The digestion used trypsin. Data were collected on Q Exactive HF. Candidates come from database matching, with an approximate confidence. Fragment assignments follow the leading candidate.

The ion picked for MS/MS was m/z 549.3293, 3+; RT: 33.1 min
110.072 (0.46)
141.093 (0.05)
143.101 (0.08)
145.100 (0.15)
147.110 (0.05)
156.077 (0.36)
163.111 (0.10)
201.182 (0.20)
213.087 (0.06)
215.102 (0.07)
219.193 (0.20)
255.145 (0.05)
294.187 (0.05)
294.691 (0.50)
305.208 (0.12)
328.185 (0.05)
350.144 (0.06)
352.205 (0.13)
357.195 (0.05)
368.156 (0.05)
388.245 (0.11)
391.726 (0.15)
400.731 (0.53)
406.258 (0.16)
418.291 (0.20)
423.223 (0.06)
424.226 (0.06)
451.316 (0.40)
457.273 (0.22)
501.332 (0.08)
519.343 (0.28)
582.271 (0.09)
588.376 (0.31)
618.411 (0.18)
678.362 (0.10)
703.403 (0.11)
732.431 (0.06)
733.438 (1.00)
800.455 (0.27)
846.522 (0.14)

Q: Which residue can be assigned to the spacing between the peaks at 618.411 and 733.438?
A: Gap 115.027: aspartate (D), residue mass 115.027.

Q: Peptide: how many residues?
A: A total of 9 residues.

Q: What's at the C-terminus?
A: K (lysine).

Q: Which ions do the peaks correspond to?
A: {"y1": 451.316, "y2": 588.376, "y2++": 294.691, "y3": 703.403, "y3++": 352.205, "y4": 800.455, "y4++": 400.731, "y5++": 457.273, "b1": 406.258, "b2": 519.343, "b3": 618.411, "b4": 733.438, "b5": 846.522, "y4-H2O++": 391.726, "b2-H2O": 501.332, "internal PD": 213.087, "internal VD": 215.102, "internal LVD": 328.185, "internal PDH": 350.144, "imm(H)": 110.072}

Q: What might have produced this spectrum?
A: (itraq8)-TLVDIPDHK(itraq8) (prob. 0.99)

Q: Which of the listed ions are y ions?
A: y1, y2, y3, y4 and y5.